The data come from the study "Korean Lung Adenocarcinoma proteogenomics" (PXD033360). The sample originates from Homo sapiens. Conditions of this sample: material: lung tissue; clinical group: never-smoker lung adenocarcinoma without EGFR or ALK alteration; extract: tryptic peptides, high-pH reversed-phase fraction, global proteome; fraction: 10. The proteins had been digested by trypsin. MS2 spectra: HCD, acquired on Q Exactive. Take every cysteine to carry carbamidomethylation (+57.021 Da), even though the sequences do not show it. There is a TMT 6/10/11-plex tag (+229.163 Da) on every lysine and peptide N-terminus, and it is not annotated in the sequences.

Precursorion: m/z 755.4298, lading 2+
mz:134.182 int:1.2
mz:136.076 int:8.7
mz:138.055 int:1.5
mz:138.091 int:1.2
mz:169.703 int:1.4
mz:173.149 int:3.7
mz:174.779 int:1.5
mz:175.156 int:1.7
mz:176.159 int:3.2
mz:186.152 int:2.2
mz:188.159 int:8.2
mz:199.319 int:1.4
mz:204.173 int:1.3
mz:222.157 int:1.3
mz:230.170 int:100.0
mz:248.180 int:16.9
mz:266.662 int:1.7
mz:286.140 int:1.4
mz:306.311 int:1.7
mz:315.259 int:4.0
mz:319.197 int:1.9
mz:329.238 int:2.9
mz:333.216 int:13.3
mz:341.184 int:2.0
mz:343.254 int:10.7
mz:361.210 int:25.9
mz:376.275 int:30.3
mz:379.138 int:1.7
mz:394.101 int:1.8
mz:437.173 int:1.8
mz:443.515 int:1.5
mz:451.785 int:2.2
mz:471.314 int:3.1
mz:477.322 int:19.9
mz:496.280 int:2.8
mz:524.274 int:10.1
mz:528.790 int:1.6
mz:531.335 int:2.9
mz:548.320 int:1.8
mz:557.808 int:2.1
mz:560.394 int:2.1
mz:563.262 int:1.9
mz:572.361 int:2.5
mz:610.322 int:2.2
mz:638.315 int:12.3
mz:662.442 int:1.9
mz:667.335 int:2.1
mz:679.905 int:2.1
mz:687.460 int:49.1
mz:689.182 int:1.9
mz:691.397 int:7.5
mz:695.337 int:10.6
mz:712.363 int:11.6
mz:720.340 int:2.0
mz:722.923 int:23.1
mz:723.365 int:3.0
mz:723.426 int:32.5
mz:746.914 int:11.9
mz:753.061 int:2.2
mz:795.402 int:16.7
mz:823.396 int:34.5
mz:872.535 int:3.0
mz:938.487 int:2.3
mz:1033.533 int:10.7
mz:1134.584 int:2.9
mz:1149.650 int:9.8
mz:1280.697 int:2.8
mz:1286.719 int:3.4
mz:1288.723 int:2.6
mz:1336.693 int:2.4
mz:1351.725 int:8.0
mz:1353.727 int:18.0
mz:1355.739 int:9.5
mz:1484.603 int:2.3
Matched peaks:
m/z 376.275: y1 +K
m/z 477.322: y2 +T
m/z 687.460: y4 +PI
m/z 872.535: y6 +GQ
m/z 1149.650: y8 +YN
m/z 361.210: b1 +M
m/z 524.274: b2 +Y
m/z 638.315: b3 +N
m/z 695.337: b4 +G
m/z 823.396: b5 +Q
m/z 1033.533: b7 +PI
m/z 1134.584: b8 +T
m/z 333.216: a1
m/z 496.280: a2
m/z 610.322: a3
m/z 795.402: a5
m/z 746.914: precursor-NH3^2+
m/z 136.076: immonium Y
m/z 230.170: whole tag
Peptide call: MYNGQPITK [0.99]
Modified residues: only the fixed ones
Backbone bonds with an ion: 7 of 8
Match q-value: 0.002
Protein's organism: Homo sapiens
Stretches of unproven order: P6-I7